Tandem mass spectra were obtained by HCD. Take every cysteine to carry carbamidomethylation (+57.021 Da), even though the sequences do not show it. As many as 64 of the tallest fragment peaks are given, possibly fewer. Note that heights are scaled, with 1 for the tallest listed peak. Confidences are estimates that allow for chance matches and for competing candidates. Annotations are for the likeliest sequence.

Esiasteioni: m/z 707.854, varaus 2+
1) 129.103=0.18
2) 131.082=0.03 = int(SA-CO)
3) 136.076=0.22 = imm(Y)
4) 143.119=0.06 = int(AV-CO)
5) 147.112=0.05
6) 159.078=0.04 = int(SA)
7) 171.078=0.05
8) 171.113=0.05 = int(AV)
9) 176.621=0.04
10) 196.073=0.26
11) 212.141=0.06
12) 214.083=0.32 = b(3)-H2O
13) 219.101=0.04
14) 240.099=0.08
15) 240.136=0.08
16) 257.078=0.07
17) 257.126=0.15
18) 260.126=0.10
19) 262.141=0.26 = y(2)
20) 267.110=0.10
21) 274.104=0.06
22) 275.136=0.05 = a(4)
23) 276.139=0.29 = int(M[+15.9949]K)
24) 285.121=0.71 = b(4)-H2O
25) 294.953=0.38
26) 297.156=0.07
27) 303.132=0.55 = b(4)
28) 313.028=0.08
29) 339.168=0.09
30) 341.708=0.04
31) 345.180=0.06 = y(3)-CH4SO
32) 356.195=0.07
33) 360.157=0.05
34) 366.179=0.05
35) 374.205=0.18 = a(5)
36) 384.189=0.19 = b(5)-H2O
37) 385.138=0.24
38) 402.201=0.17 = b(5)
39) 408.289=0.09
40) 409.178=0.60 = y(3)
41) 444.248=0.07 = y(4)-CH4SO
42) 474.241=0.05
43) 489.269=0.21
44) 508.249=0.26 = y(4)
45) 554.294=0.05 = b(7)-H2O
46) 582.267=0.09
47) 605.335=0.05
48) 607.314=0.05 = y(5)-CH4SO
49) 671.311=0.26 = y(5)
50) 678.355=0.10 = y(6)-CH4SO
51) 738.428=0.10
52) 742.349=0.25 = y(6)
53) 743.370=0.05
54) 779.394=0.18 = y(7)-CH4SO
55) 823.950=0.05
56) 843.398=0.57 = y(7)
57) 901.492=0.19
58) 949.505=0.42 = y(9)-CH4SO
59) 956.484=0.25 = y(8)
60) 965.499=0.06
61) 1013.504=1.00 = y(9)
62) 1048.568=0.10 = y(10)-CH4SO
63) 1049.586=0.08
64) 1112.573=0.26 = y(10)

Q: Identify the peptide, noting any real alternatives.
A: GSSAVGLTAYVM[+15.9949]KD
Estimated confidence: 0.99